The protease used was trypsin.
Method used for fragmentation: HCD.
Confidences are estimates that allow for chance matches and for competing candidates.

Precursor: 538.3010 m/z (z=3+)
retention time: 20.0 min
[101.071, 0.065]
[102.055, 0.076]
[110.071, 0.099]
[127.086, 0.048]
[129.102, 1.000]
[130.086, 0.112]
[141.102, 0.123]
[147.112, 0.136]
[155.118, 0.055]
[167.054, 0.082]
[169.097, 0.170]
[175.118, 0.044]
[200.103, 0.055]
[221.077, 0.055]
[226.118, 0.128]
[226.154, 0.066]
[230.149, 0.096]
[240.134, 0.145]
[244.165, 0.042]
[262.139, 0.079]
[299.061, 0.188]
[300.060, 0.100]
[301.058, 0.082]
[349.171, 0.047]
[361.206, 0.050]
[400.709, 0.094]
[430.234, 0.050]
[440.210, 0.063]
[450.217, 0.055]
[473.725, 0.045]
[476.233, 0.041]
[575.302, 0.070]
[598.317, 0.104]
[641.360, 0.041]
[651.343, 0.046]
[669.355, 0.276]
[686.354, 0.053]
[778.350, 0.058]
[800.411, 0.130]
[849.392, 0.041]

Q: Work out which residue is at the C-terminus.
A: K, lysine.

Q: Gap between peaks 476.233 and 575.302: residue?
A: The two peaks differ by 99.069; this matches valine (V), residue mass 99.068.

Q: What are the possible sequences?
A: KLKEDKAPQVDVDK
Assignment confidence: very strong

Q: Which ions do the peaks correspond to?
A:
| m/z | ion |
|---|---|
| 147.112 | y1 |
| 262.139 | y2 |
| 361.206 | y3 |
| 476.233 | y4 |
| 575.302 | y5 |
| 800.411 | y7 |
| 400.709 | y7++ |
| 686.354 | y12++ |
| 129.102 | y1-H2O |
| 130.086 | y1-NH3 |
| 101.071 | immonium Q |
| 102.055 | immonium E |

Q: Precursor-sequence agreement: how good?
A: From the calculated m/z, 538.3017, an error of -1.2 ppm follows.

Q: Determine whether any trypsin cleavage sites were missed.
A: Cleavage did not occur after K1, K3 and K6; the total is 3.

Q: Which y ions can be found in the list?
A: y1, y2, y3, y4, y5, y7 and y12.